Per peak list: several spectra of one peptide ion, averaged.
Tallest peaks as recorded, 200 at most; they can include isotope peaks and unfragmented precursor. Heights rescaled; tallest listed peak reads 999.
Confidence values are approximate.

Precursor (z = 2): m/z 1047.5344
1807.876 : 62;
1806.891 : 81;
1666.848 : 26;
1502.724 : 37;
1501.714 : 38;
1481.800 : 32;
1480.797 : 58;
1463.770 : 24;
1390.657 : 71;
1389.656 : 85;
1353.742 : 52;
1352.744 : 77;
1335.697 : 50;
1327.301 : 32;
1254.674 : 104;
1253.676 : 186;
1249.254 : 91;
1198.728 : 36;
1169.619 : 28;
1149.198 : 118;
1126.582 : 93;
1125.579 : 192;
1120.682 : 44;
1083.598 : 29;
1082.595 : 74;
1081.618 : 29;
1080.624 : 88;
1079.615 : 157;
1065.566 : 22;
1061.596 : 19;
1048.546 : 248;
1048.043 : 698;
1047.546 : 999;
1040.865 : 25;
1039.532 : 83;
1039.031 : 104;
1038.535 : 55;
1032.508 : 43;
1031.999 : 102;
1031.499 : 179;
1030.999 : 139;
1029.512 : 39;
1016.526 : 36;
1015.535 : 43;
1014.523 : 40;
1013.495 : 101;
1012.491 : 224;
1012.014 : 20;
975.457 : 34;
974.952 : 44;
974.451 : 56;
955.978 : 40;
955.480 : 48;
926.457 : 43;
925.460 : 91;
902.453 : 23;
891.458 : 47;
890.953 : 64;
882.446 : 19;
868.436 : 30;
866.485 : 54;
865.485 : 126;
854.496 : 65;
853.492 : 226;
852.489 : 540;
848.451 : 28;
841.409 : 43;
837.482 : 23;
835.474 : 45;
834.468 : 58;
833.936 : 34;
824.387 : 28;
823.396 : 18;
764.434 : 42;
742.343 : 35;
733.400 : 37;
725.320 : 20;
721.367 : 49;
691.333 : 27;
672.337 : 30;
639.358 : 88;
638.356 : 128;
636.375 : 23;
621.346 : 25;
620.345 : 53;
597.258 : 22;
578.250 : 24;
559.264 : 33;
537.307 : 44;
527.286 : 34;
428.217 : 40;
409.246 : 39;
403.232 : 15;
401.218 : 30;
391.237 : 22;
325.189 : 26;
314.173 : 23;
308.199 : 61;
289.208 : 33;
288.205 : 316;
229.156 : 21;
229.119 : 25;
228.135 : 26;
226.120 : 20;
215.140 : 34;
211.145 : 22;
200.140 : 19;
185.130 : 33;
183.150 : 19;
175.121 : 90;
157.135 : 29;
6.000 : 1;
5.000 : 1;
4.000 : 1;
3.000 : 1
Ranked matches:
1) ALENGEQVKLSGFGNFDLR (prob. 0.99)
Mods: none; Molecular formula: C92H144N26O30; Monoisotopic mass: 2093.0542 Da; Cleavages seen: 15 of 18; Source protein: Integration host factor subunit alpha (ihfA, P0A6X7); Stretches of unproven order: G5-E6, G14-F16
What each peak is:
m/z 157.135: a2
m/z 175.121: y1
m/z 185.130: b2
m/z 200.140: internal QV-CO
m/z 228.135: internal QV
m/z 229.119: internal DL
m/z 288.205: y2
m/z 289.208: y2 iso1
m/z 314.173: b3
m/z 403.232: y3
m/z 428.217: b4
m/z 597.258: b6-NH3
m/z 721.367: y6
m/z 725.320: b7-NH3
m/z 742.343: b7
m/z 823.396: b8-H2O
m/z 824.387: b8-NH3
m/z 833.936: y15++
m/z 841.409: b8
m/z 868.436: y7
m/z 882.446: y16-NH3++
m/z 890.953: y16++
m/z 891.458: y16++ iso1
m/z 925.460: y8
m/z 926.457: y8 iso1
m/z 955.480: y17++
m/z 955.978: y17++ iso1
m/z 1012.014: y18++
m/z 1012.491: y9
m/z 1013.495: y9 iso1
m/z 1038.535: precursor-H2O++
m/z 1039.031: precursor-NH3++
m/z 1039.532: precursor-NH3++ iso1
m/z 1047.546: precursor++
m/z 1048.043: precursor++ iso1
m/z 1048.546: precursor++ iso2
m/z 1065.566: b10-NH3
m/z 1082.595: b10
m/z 1083.598: b10 iso1
m/z 1125.579: y10
m/z 1126.582: y10 iso1
m/z 1169.619: b11
m/z 1253.676: y11
m/z 1254.674: y11 iso1
m/z 1352.744: y12
m/z 1353.742: y12 iso1
m/z 1463.770: y13-NH3
m/z 1480.797: y13
m/z 1481.800: y13 iso1
m/z 1666.848: y15
m/z 1806.891: b17
m/z 1807.876: b17 iso1

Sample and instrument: Sample organism: Escherichia coli. Precursor fragmentation: HCD.